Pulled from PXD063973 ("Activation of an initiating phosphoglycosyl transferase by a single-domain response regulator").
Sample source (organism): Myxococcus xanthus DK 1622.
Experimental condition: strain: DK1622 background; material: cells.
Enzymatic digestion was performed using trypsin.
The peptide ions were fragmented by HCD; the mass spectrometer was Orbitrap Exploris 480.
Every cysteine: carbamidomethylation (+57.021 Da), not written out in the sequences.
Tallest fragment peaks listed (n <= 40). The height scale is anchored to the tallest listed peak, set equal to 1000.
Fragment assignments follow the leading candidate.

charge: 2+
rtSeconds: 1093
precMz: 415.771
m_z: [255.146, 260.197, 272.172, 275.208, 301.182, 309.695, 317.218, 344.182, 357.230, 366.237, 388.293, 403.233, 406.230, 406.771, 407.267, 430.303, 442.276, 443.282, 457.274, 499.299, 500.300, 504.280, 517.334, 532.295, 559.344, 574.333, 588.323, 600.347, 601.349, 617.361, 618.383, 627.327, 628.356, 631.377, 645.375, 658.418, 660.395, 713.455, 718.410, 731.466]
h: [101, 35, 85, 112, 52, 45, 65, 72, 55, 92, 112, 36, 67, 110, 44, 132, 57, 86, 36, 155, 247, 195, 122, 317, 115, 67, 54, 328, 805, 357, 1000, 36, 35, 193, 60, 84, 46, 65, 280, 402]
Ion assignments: 275.208 y2, 301.182 y5-NH3(2+), 309.695 y5(2+), 344.182 int(LTE), 357.230 y6-H2O(2+), 366.237 y6(2+), 388.293 y3, 517.334 y4, 618.383 y5, 713.455 y6-H2O, 731.466 y6
Possible sequences:
- VLTELKK - confident, 99%
Modifications: none
Formula: C38H71N9O11
Bonds covered: 5 of 6
Protein: Mutual gliding-motility protein MglA (mglA, Q1DB04)
Residues: 187-193
Organism: Myxococcus xanthus
Order not shown by the fragments: none